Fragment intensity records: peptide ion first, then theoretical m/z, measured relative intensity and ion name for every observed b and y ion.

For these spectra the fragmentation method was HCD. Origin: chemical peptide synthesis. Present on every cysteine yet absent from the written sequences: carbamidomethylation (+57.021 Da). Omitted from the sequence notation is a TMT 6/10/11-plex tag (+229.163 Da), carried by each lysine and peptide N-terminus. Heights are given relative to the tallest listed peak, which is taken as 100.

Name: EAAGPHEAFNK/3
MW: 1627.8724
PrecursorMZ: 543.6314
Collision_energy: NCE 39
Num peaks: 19
359.213 5 b1+
376.276 15 y1+
396.714 59 b6++
430.250 7 b2+
461.235 44 b7++
487.766 2 y6++
490.319 29 y2+
496.754 22 b8++
501.287 12 b3+
536.293 1 y7++
558.308 100 b4+
564.804 1 y8++
570.288 2 b9++
637.387 29 y3+
655.361 14 b5+
708.424 34 y4+
792.420 3 b6+
837.467 17 y5+
974.526 4 y6+

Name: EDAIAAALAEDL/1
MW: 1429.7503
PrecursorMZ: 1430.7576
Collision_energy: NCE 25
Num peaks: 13
359.213 6 b1+
474.240 32 b2+
545.277 17 b3+
631.330 2 y6+
658.361 52 b4+
729.398 53 b5+
773.404 2 y8+
800.435 68 b6+
871.472 88 b7+
984.556 100 b8+
1055.593 66 b9+
1184.636 55 b10+
1299.663 61 b11+

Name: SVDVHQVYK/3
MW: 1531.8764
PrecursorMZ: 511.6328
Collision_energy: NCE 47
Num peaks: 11
317.202 10 b1+
376.276 18 y1+
384.216 3 b5++
416.271 7 b2+
448.245 1 b6++
531.298 100 b3+
539.339 21 y2+
630.366 21 b4+
638.407 8 y3+
766.466 3 y4+
767.425 2 b5+

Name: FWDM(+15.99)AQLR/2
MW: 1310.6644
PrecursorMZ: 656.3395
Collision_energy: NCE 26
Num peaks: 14
175.119 27 y1+
288.203 4 y2+
377.239 21 b1+
416.262 2 y3+
487.299 4 y4+
563.318 8 b2+
634.334 69 y5+
678.345 100 b3+
749.361 7 y6+
825.380 7 b4+
896.417 8 b5+
935.440 14 y7+
1024.476 16 b6+
1137.560 11 b7+

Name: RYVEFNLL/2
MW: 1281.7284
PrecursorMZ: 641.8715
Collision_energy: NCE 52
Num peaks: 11
132.102 22 y1+
245.186 7 y2+
386.271 86 b1+
389.226 100 b4++
462.761 7 b5++
519.782 6 b6++
549.335 22 b2+
648.403 26 b3+
777.446 58 b4+
924.514 6 b5+
1038.557 8 b6+

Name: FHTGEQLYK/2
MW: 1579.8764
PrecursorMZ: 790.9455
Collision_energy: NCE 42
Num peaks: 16
376.276 89 y1+
377.239 100 b1+
455.266 9 y5++
465.238 5 b6++
514.298 55 b2+
539.339 54 y2+
615.345 14 b3+
652.423 27 y3+
672.367 13 b4+
780.482 14 y4+
801.409 25 b5+
929.468 30 b6+
966.546 22 y6+
1042.552 6 b7+
1067.593 18 y7+
1204.652 7 y8+

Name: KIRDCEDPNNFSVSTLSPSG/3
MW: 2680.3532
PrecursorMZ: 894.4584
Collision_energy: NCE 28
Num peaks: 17
163.071 5 y2+
260.124 100 y3+
347.156 35 y4+
486.324 5 b4++
648.320 3 y7+
688.374 43 b7++
793.922 5 b9++
850.943 11 b10++
924.477 16 b11++
967.993 19 b12++
971.640 3 b4+
1017.528 24 b13++
1061.044 14 b14++
1111.567 22 b15++
1168.109 32 b16++
1211.625 59 b17++
1375.740 14 b7+

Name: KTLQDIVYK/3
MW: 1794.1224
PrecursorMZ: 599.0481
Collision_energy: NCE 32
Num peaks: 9
376.276 8 y1+
401.284 17 b3++
465.313 17 b4++
522.826 100 b5++
539.339 33 y2+
579.368 42 b6++
628.903 33 b7++
638.407 25 y3+
751.492 25 y4+

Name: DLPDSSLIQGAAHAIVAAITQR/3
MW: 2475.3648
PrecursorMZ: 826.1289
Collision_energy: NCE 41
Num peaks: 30
175.119 30 y1+
303.178 5 y2+
345.197 50 b1+
404.225 14 y3+
458.281 64 b2+
517.309 7 y4+
540.320 7 y10++
588.346 18 y5+
659.383 41 y6+
670.361 51 b4+
757.393 22 b5+
758.452 56 y7+
767.907 17 b13++
803.425 13 b14++
844.425 100 b6+
871.536 69 y8+
909.502 5 b16++
942.573 84 y9+
957.509 97 b7+
1070.593 38 b8+
1079.632 43 y10+
1150.669 21 y11+
1198.652 9 b9+
1221.706 9 y12+
1255.673 12 b10+
1278.728 30 y13+
1326.710 16 b11+
1397.747 17 b12+
1406.786 23 y14+
1519.870 5 y15+

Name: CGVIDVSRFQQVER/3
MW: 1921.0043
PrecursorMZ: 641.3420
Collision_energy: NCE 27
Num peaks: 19
175.119 27 y1+
304.162 2 y2+
390.201 4 b1+
403.230 2 y3+
447.222 2 b2+
531.289 2 y4+
546.291 8 b3+
558.805 4 b8++
574.812 100 y9++
632.326 2 y10++
659.375 4 b4+
696.369 3 b10++
760.398 5 b11++
766.913 3 y13++
774.402 32 b5+
806.416 4 y6+
809.932 3 b12++
873.470 1 b6+
874.454 11 b13++

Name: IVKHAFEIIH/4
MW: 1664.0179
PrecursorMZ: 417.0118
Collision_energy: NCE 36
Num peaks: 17
156.077 73 y1+
269.161 14 y2+
312.885 20 b4+++
329.682 1 y5++
336.564 13 b5+++
343.254 11 b1+
382.245 3 y3+
385.587 4 b6+++
400.294 100 b3++
428.601 8 b7+++
442.323 5 b2+
468.823 28 b4++
504.342 10 b5++
511.287 3 y4+
577.876 3 b6++
642.397 10 b7++
658.356 2 y5+

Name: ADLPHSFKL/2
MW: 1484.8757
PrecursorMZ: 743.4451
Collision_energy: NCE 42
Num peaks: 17
301.207 9 b1+
382.219 1 b5++
416.234 100 b2+
430.763 2 y5++
479.290 1 y6++
489.360 11 y2+
529.318 24 b3+
626.371 6 b4+
636.428 9 y3+
677.898 2 b8++
723.460 18 y4+
763.430 7 b5+
850.462 4 b6+
860.519 6 y5+
957.572 15 y6+
997.530 1 b7+
1070.656 3 y7+

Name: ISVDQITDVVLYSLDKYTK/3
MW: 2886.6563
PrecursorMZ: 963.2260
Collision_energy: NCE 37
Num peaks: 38
343.254 56 b1+
376.276 57 y1+
430.286 27 b2+
477.323 29 y2+
499.326 100 y4++
529.355 24 b3+
556.839 10 y5++
613.381 9 y6++
640.387 26 y3+
644.382 76 b4+
656.897 13 y7++
738.429 23 y8++
772.440 74 b5+
794.971 21 y9++
844.505 14 y10++
885.524 31 b6+
894.040 27 y11++
951.553 10 y12++
986.572 12 b7+
997.645 32 y4+
1002.077 11 y13++
1058.619 5 y14++
1101.599 85 b8+
1112.672 20 y5+
1122.648 14 y15++
1124.646 5 b16++
1180.162 10 y16++
1200.667 35 b9+
1225.756 13 y6+
1273.212 14 y18++
1299.736 26 b10+
1312.788 36 y7+
1412.820 15 b11+
1475.851 36 y8+
1575.883 6 b12+
1588.935 26 y9+
1688.004 13 y10+
1891.026 6 b15+